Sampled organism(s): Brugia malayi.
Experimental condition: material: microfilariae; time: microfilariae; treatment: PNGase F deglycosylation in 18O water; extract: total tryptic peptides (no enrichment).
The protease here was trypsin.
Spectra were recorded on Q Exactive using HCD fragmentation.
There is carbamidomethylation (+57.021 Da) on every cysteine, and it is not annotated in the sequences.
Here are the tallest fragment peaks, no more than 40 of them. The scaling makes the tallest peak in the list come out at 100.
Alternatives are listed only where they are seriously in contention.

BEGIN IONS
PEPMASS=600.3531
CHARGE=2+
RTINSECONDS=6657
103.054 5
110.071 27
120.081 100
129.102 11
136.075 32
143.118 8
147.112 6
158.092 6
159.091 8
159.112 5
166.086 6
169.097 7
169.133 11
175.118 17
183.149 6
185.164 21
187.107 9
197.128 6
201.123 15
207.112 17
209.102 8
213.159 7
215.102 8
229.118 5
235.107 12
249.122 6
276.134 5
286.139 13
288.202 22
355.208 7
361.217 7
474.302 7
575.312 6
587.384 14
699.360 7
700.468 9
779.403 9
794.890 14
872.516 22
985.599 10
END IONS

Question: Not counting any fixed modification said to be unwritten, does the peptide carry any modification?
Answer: No modifications to list.

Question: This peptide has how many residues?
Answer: Peptide length = 11 residues.

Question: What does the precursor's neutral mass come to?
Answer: Subtract 1.00728 from the m/z and multiply the result by 2: 1198.692 Da.

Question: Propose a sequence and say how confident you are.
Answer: VDIGDILISVR (99%)

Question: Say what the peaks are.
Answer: y(1)+ 175.118, y(3)+ 361.217, y(4)+ 474.302, y(5)+ 587.384, y(6)+ 700.468, y(8)+ 872.516, y(9)+ 985.599, b(2)+ 215.102, y(1)-NH3+ 158.092, a(2)+ 187.107, int(DIG) 286.139

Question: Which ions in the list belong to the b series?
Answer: b2.

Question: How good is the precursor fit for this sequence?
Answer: The calculated m/z is 600.3533, so the error is -0.4 ppm.